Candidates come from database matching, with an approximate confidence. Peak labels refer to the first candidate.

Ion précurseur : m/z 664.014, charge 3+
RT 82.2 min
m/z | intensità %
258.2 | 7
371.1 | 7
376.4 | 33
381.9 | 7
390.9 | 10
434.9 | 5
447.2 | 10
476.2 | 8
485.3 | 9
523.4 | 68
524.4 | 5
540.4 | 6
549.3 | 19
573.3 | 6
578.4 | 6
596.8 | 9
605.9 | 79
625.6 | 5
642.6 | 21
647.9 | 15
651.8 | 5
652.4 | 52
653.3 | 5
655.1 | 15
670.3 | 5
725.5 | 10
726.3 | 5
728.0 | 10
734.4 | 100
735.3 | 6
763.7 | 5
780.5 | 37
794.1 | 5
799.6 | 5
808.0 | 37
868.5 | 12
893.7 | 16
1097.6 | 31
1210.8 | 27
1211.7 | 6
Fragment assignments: 734.4 [b10 2+]; 605.9 [b8 2+]; 523.4 [y2]; 652.4 [y3]; 780.5 [y4]; 808.0 [b11 2+]; 376.4 [y1]; 1097.6 [b7]; 1210.8 [b8]; 549.3 [b7 2+]; 893.7 [y5]; 868.5 [b5]; 725.5 [b10-H2O 2+]; 390.9 [y4 2+]; 485.3 [b6 2+]; 596.8 [b8-H2O 2+]; 476.2 [b6-H2O 2+]; 540.4 [b7-H2O 2+]; 1211.7 [b8 iso1]; 653.3 [y3 iso1]; 434.9 [b5 2+]; 524.4 [y2 iso1]
Match: [TMT6plex]-SM[Oxidation]FEQTQIQEFK[TMT6plex]
Estimated confidence: almost certain
Theoretical neutral mass: 1989.0283 Da; Intensity explained: 80%; Cleavages seen: 7 of 11; Termini: one end was not made by the enzyme

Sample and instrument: Derived from Mus musculus. Sample conditions: strain: Diversity Outbred; material: heart; mixed in run: 10 mice of ages 6, 12 and 18 months, both sexes. Proteins were cut into peptides with trypsin. Instrument and fragmentation method: Orbitrap Fusion, CID. The fragment scans are low resolution (about ±0.5 m/z).